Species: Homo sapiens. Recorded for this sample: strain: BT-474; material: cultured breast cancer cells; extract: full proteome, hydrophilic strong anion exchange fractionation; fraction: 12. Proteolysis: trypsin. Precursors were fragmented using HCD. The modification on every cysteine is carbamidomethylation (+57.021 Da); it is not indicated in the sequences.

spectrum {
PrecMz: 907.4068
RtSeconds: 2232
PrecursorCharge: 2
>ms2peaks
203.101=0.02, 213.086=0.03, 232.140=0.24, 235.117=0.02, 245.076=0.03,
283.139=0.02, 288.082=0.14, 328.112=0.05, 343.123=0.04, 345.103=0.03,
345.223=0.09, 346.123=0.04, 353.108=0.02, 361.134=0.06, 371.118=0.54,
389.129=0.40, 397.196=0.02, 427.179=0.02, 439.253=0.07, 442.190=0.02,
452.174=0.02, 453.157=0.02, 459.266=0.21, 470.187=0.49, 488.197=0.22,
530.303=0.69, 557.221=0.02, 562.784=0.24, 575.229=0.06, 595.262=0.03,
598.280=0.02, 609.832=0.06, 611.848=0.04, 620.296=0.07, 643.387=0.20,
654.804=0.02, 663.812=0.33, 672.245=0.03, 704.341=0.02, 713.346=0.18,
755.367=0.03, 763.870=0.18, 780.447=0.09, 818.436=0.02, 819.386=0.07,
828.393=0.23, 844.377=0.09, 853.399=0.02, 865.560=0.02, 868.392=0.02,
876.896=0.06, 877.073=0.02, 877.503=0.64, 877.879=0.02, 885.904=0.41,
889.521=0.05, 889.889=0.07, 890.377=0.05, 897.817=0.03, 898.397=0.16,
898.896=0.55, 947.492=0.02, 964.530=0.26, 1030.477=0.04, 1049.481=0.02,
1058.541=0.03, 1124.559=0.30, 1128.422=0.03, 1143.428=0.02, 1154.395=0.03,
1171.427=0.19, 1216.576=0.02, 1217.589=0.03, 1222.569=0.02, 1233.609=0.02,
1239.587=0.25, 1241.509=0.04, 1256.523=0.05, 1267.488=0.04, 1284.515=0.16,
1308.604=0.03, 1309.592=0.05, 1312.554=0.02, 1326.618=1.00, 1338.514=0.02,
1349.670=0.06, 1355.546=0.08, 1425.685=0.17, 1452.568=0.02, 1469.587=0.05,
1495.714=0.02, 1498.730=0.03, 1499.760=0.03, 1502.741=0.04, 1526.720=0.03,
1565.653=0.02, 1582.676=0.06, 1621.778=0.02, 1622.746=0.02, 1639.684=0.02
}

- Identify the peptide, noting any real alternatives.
  [Carbamyl]-DETVSDCSPHIANIGR [very high]

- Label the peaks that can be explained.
  232.140 is y2 | 345.223 is y3 | 459.266 is y4 | 530.303 is y5 | 643.387 is y6 | 780.447 is y7 | 877.503 is y8 | 439.253 is y8++ | 964.530 is y9 | 1124.559 is y10 | 562.784 is y10++ | 1239.587 is y11 | 620.296 is y11++ | 1326.618 is y12 | 663.812 is y12++ | 1425.685 is y13 | 713.346 is y13++ | 1526.720 is y14 | 763.870 is y14++ | 828.393 is y15++ | 288.082 is b2 | 389.129 is b3 | 488.197 is b4 | 575.229 is b5 | 1171.427 is b10 | 1284.515 is b11 | 1355.546 is b12 | 1469.587 is b13 | 1582.676 is b14 | 1639.684 is b15 | 1222.569 is y11-NH3 | 1308.604 is y12-H2O | 1309.592 is y12-NH3 | 654.804 is y12-H2O++ | 704.341 is y13-H2O++ | 819.386 is y15-H2O++ | 371.118 is b3-H2O | 470.187 is b4-H2O | 557.221 is b5-H2O | 672.245 is b6-H2O | 1452.568 is b13-NH3 | 1565.653 is b14-NH3 | 361.134 is a3 | 1143.428 is a10 | 1256.523 is a11 | 898.397 is prec-H2O++ | 898.896 is prec-NH3++ | 235.117 is internal-PH

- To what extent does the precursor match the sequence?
  The theoretical m/z is 907.4103, which gives an error of -3.9 ppm.

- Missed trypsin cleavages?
  Zero missed sites.

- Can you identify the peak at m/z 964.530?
  m/z: 964.530 | Ion: y9 | Description: the last 9 residues (SPHIANIGR), charge 1+

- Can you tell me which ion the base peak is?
  The m/z 1326.618 peak is y12, meaning the last 12 residues (SDCSPHIANIGR), charge 1+.